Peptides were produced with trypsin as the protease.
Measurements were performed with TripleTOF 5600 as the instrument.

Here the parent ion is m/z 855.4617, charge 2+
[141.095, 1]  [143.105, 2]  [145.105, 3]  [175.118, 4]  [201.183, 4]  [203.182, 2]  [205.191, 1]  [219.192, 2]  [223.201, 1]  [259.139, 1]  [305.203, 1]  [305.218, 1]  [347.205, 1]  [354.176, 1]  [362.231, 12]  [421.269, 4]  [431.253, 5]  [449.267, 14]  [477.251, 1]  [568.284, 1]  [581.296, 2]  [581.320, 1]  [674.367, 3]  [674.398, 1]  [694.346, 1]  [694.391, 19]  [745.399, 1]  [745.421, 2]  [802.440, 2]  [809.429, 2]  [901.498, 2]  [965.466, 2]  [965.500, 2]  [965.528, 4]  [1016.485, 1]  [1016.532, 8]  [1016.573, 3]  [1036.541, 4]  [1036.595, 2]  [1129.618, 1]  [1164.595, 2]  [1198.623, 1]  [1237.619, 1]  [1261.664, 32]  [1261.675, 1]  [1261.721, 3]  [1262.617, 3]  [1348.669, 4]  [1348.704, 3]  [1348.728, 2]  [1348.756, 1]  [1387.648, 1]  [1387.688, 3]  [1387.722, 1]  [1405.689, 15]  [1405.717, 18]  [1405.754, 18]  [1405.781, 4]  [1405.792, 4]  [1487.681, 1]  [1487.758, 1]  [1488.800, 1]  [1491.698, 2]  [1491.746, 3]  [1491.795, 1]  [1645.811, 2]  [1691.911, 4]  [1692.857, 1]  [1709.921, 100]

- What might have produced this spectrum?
  (itraq8)-GSPQAGVDLSFATR
ID confidence: confident

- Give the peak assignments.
  175.118 [y(1)], 259.139 [y(2)-NH3], 347.205 [y(3)], 354.176 [int(PQAG)], 362.231 [b(1)], 421.269 [a(2)], 431.253 [b(2)-H2O], 449.267 [b(2)], 477.251 [y(4)-NH3], 581.296 [y(5)], 674.367 [b(4)], 694.391 [y(6)], 745.421 [b(5)], 802.440 [b(6)], 809.429 [y(7)], 901.498 [b(7)], 965.500 [y(9)], 1016.532 [b(8)], 1036.541 [y(10)], 1129.618 [b(9)], 1164.595 [y(11)], 1198.623 [b(10)-H2O], 1261.664 [y(12)], 1348.669 [y(13)], 1709.921 [parent]

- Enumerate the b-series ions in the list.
  b1, b2, b4, b5, b6, b7, b8 and b9.

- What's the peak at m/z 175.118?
  The peak at m/z 175.118 belongs to y(1), i.e. the last residue (R), charge 1+.